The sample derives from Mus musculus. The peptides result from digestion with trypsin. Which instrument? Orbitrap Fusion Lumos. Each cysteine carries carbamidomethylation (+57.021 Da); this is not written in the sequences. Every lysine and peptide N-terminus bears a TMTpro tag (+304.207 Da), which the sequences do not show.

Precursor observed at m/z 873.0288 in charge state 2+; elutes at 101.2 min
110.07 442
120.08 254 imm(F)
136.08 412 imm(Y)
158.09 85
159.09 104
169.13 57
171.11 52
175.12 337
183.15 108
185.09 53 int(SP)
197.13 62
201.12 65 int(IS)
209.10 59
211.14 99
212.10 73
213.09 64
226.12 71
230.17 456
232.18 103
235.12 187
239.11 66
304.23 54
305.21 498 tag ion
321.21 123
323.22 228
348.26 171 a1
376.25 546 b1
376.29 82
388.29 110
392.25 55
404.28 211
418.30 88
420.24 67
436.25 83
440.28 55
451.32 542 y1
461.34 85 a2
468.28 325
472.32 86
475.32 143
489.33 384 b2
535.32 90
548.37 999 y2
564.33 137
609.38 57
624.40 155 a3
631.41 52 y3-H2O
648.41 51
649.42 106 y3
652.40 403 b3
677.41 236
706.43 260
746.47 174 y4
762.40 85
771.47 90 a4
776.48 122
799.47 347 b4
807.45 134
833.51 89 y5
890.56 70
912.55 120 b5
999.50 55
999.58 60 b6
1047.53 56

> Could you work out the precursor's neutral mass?
(m/z − 1.00728) × 2 = 1744.043 Da.

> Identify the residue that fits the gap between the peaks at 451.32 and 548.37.
Spacing 97.05 -> proline (P), residue mass 97.05.

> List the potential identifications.
ALYFISPTPK
Assignment confidence: 99%

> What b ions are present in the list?
b1, b2, b3, b4, b5 and b6.

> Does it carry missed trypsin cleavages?
No missed cleavages.

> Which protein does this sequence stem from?
Syntaxin-binding protein 3 (Stxbp3, Q60770), residues 77 to 86 (shared; other genes: 1).

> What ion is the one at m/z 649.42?
Identity of m/z 649.42: y3 - the last 3 residues (TPK), charge 1+.